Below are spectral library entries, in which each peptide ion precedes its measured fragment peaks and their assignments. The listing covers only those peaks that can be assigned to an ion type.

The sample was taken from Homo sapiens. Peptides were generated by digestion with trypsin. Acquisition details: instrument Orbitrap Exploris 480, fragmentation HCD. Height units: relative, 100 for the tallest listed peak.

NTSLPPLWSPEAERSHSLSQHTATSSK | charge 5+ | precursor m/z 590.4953
129.10, 69 [y1-H2O] | 130.09, 16 [y1-NH3] | 147.11, 29 [y1] |
159.09, 100 [imm W] | 183.15, 26 [int. LP-CO] | 188.10, 29 [a2] |
211.14, 14 [int. LP] | 216.10, 75 [b2] | 285.12, 23 [b3-H2O] |
308.20, 26 [int. LPP] | 398.20, 18 [b4-H2O] | 493.26, 16 [y5] |
494.27, 12 [int. PPLW] | 495.26, 16 [b5-H2O] | 513.27, 11 [b5] |
576.29, 14 [y16 3+] | 581.31, 13 [int. PPLWS] | 594.31, 26 [y6] |
619.30, 10 [y17 3+] | 651.65, 87 [y18 3+] | 680.67, 32 [y19 3+] |
680.99, 45 [y19 3+ isotope] | 705.39, 12 [b7-H2O] | 723.40, 13 [b7] |
731.36, 22 [y7] | 863.93, 13 [y16 2+] | 928.45, 14 [y17 2+] |
946.46, 15 [y9] | 976.98, 36 [y18 2+] | 1020.50, 19 [y19 2+] |
1113.54, 15 [y20 2+]
Confidence in the match: secure, 99%

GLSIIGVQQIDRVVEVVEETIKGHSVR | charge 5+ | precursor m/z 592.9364
143.12, 100 [a2] | 171.11, 39 [b2] | 173.13, 60 [int. LS-CO] |
175.12, 14 [y1] | 201.12, 31 [int. LS] | 229.12, 8 [int. ID] |
240.13, 20 [b3-H2O] | 258.14, 20 [b3] | 342.20, 14 [y6 2+] |
353.22, 17 [b4-H2O] | 371.23, 8 [b4] | 398.74, 9 [y7 2+] |
449.27, 20 [y8 2+] | 498.28, 8 [y4] | 504.78, 9 [y9-H2O 2+] |
513.79, 12 [y9 2+] | 555.30, 42 [y5] | 569.30, 14 [y10-H2O 2+] |
578.31, 24 [y10 2+] | 627.84, 18 [y11 2+] | 651.36, 11 [y17 3+] |
677.38, 8 [y12 2+] | 677.88, 9 [y12 2+ isotope] | 683.39, 42 [y6] |
689.05, 24 [y18 3+] | 731.73, 26 [y19 3+] | 733.39, 13 [y13-NH3 2+] |
741.90, 20 [y13 2+] | 774.42, 35 [y20 3+] | 796.48, 15 [y7] |
826.45, 44 [y22 3+] | 864.15, 18 [y23 3+] | 897.52, 20 [y8] |
1026.56, 12 [y9]
Confidence in the match: secure, 99%